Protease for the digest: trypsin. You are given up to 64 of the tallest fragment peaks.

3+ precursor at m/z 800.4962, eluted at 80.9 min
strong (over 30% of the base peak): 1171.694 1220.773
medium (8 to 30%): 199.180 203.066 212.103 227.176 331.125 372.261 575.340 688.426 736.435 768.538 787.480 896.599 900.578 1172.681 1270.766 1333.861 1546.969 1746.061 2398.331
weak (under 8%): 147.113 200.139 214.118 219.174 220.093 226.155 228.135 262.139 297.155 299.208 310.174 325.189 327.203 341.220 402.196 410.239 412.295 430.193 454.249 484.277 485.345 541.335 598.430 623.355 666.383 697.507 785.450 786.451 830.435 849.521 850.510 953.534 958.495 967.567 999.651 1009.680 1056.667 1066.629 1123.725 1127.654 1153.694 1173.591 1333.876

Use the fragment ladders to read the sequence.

The precursor appears at m/z 800.4962 with charge 3+; its neutral mass is 2398.467 Da.

The y-ion series, read from the C-terminus, with a start of 19.018 (water plus a proton):
y1 147.113: +128.095 = K
y3 372.261: +225.148 = tentatively K + P, order unknown
y4 485.345: +113.084 = L/I
y5 598.430: +113.085 = L/I
y6 697.507: +99.077 = V
y7 768.538: +71.031 = A
y8 896.599: +128.061 = Q
y9 1009.680: +113.081 = L/I
y10 1123.725: +114.045 = N
y11 1220.773: +97.048 = P
y12 1333.861: +113.088 = L/I
y ion 1546.969: +213.108 = tentatively G + R, or N + V, order unknown
y ion 1746.061: +199.092 = tentatively A + Q, order unknown
Intact peptide (MH+) less the final y ion: 653.41 = a stretch of undetermined residues

The b ions, taken from the N-terminus, build up from a proton (1.007):
b2 227.176: +226.169 = tentatively L/I + L/I
b ion 341.220: +114.044 = tentatively N, or G + G
b ion 541.335: +200.115 = tentatively L/I + S, or T + V, order unknown
b ion 967.567: +426.232 = a stretch of undetermined residues
b ion 1066.629: +99.062 = V

Between the cleavages of b 541.335 and y 1746.061, by the precursor mass: 113.09 = L/I
Between the cleavages of b 967.567 and y 1546.969, by the precursor mass: 114.05 = tentatively N, or G + G

These steps get as far as {226.169}{114.044}{200.115}L{199.092}{114.05}VLPNLQAVLL{225.148}K, leaving the gaps open. Mass does not tell L from I, so L stands for either.

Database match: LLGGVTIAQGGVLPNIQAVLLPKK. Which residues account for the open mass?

226.169 = LL (calculated 226.168)
114.044 = GG (calculated 114.043)
200.115 = VT (calculated 200.116)
199.092 = AQ (calculated 199.096)
114.05 = GG (calculated 114.043)
225.148 = PK (calculated 225.148)
Peptide mass: 2398.468 Da (calculated).

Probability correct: 99%
Assignments:
147.11 → y1
372.26 → y3
485.35 → y4
598.43 → y5
697.51 → y6
768.54 → y7
896.60 → y8
1009.68 → y9
1123.73 → y10
1220.77 → y11
1333.86 → y12
1546.97 → y15
1746.06 → y17
227.18 → b2
341.22 → b4
541.34 → b6
967.57 → b11
1066.63 → b12
199.18 → a2
200.14 → internal NI-CO
212.10 → internal PN
214.12 → internal GGV
226.16 → internal PK
228.14 → internal NI
325.19 → internal LPN
327.20 → internal LGGV
623.36 → internal PNIQAV